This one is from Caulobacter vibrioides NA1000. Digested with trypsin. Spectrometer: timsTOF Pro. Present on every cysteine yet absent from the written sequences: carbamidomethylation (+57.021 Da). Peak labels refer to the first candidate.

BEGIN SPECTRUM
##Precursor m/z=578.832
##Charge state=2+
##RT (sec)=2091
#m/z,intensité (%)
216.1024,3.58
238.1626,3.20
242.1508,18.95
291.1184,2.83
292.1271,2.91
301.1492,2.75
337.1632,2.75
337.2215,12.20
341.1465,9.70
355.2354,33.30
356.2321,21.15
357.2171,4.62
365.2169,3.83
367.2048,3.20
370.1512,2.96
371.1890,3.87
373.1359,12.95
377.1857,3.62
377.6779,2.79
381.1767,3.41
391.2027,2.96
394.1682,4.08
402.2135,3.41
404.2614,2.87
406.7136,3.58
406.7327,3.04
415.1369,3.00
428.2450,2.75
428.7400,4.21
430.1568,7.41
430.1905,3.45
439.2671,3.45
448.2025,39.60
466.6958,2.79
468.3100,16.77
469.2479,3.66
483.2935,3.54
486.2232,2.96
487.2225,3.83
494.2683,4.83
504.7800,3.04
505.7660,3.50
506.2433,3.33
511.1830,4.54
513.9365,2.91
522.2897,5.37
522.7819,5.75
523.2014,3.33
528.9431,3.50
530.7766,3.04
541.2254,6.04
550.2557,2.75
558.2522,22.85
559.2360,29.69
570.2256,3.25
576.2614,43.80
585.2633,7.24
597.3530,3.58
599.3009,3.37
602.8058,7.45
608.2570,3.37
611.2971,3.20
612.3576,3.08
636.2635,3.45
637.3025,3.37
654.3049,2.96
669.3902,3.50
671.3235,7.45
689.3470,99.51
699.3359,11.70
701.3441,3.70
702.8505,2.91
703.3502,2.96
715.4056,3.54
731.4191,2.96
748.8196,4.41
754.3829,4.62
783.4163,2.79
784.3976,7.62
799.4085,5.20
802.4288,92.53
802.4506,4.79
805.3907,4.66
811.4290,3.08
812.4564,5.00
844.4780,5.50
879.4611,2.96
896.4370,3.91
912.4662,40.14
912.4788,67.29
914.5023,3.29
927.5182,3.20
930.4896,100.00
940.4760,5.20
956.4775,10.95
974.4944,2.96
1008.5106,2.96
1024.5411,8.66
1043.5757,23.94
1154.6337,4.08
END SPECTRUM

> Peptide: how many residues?
It has 10 residues.

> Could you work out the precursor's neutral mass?
Taking the proton mass 1.00728 off the m/z and then multiplying by 2 gives 1155.649 Da.

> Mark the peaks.
int. LQ (242.1508); y3-H2O (301.1492); b3-H2O (337.2215); b3 (355.2354); int. LQE (371.1890); int. QED (373.1359); int. QEDG (430.1568); y4-H2O (430.1905); y4 (448.2025); int. QILQ (483.2935); y9++ (522.2897); y5-H2O (558.2522); y5-NH3 (559.2360); y5 (576.2614); y6 (689.3470); y7 (802.4288); y8-H2O (912.4788); y8 (930.4896); y9 (1043.5757)

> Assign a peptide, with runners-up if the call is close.
ILQILQEDGK
Estimated probability: 0.99
Could also be: n/a

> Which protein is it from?
AsnC-family transcriptional regulator (CCNA_02618, A0A0H3C9J5), residues 10 to 19.

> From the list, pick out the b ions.
b3.

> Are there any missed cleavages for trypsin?
Missed sites: 0.

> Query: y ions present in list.
y4, y5, y6, y7, y8 and y9.